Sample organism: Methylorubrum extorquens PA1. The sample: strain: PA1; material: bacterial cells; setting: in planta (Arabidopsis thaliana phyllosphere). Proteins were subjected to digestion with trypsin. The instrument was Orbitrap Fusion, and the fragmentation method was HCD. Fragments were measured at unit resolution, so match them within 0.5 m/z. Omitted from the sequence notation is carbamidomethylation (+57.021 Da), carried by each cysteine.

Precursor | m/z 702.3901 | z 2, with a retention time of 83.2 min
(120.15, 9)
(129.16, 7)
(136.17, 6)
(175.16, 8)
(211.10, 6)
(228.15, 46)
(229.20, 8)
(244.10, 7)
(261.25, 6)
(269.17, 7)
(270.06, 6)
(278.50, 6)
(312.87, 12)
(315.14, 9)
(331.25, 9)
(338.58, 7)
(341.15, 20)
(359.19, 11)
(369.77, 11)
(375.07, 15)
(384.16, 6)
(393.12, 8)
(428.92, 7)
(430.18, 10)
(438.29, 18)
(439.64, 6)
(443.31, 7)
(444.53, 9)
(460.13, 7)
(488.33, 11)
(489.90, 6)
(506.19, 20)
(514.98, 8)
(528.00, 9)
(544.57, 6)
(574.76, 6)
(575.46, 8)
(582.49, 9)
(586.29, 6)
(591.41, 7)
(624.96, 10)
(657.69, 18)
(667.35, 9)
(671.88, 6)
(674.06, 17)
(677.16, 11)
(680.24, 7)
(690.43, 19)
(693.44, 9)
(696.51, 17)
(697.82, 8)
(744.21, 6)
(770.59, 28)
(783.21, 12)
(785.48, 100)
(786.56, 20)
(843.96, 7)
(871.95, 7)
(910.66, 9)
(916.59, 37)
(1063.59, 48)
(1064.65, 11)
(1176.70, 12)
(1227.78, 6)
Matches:
1. AGVIFMPISEAIR (prob. 99%)
Molecular formula: C64H106N16O17S | Mass error: +1.0 ppm | Bonds covered: 9 of 12
Fragment ions:
- 175.16: y1 +R
- 359.19: y3 +AI
- 575.46: y5 +SE
- 785.48: y7 +PI
- 916.59: y8 +M
- 1063.59: y9 +F
- 1176.70: y10 +I
- 667.35: y12²⁺ +GV
- 129.16: b2 +AG
- 228.15: b3 +V
- 211.10: b3-NH3
- 591.41: a6
- 488.33: y4 or b5
- 693.44: precursor-H2O²⁺
- 120.15: immonium F
- 786.56: y7 iso1
- 1064.65: y9 iso1